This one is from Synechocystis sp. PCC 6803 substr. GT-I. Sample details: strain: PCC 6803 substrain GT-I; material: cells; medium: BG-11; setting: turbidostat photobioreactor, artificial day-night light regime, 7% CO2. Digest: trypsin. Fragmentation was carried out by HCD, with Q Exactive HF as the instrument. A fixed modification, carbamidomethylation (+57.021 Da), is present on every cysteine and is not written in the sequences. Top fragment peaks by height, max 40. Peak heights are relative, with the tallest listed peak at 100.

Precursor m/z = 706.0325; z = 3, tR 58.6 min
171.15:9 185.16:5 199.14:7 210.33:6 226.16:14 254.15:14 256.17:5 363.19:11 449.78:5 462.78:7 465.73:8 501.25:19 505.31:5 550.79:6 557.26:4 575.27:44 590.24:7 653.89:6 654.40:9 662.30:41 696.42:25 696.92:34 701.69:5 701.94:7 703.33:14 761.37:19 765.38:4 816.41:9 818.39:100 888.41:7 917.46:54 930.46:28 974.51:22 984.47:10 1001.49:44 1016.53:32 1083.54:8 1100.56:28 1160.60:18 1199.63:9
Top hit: LPEFTDLNAVVVGVSPDSEK
Match probability: 99%
Mods: none | Theoretical neutral mass: 2115.0736 Da | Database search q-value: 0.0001 | Observed mass: 2115.076 Da | Order not fixed by the main ion series: L1-D6, P16-D17, S18-K20
What each peak is:
171.15 9 int VV-CO
185.16 5 none
199.14 7 int VV
210.33 6 none
226.16 14 none
254.15 14 none
256.17 5 int VVG
363.19 11 y3
449.78 5 none
462.78 7 none
465.73 8 none
501.25 19 none
505.31 5 none
550.79 6 none
557.26 4 y5-H2O
575.27 44 y5
590.24 7 int PEFTD
653.89 6 none
654.40 9 none
662.30 41 y6
696.42 25 none
696.92 34 none
701.69 5 none
701.94 7 none
703.33 14 b6
761.37 19 y7
765.38 4 none
816.41 9 b7
818.39 100 y8
888.41 7 none
917.46 54 y9
930.46 28 b8
974.51 22 none
984.47 10 b9-NH3
1001.49 44 b9
1016.53 32 y10
1083.54 8 b10-NH3
1100.56 28 b10
1160.60 18 none
1199.63 9 b11